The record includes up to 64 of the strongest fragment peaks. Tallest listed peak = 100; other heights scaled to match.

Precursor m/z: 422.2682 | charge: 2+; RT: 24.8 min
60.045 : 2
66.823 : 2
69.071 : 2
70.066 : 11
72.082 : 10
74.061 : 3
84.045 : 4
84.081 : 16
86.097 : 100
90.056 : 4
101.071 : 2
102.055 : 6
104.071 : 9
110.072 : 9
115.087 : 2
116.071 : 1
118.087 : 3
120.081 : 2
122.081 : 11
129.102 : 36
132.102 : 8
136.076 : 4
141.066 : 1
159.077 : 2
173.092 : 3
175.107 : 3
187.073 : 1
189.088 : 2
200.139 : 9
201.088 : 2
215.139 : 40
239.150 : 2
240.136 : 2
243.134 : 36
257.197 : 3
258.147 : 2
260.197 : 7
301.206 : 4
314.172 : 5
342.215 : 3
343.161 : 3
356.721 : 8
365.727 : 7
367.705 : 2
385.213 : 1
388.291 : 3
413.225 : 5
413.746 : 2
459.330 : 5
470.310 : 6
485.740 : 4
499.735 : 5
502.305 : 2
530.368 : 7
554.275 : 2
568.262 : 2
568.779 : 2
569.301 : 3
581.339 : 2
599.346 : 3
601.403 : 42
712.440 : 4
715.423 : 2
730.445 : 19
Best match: IEAAAKKL - 0.99
Modified residues: none
Mass error: -0.8 ppm
Explained intensity: 67%
Bond coverage: 7 of 7
Neutral mass: 842.522 Da
Annotated peaks: 132.102 y(1); 260.197 y(2); 388.291 y(3); 459.330 y(4); 530.368 y(5); 601.403 y(6); 301.206 y(6)(2+); 730.445 y(7); 365.727 y(7)(2+); 243.134 b(2); 314.172 b(3); 385.213 b(4); 712.440 b(7); 356.721 b(7)(2+); 215.139 a(2); 173.092 int. EA-CO; 200.139 int. AK; 201.088 int. EA; 257.197 int. KK; 342.215 int. AAAK; 343.161 int. EAAA; 84.045 imm. E-H2O; 84.081 imm. K-NH3; 86.097 imm. L/I; 102.055 imm. E

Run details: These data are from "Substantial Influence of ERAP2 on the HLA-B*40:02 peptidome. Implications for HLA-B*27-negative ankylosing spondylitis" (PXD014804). Species sampled: Homo sapiens. Experimental condition: strain: HMy2.C1R transfected with HLA-B*40:02; material: B lymphoblastoid cells; extract: HLA class I-bound peptides (W6/32 immunoaffinity, acid elution). Prep note: protease digestion skipped. Instrument = Q Exactive; fragmentation = HCD.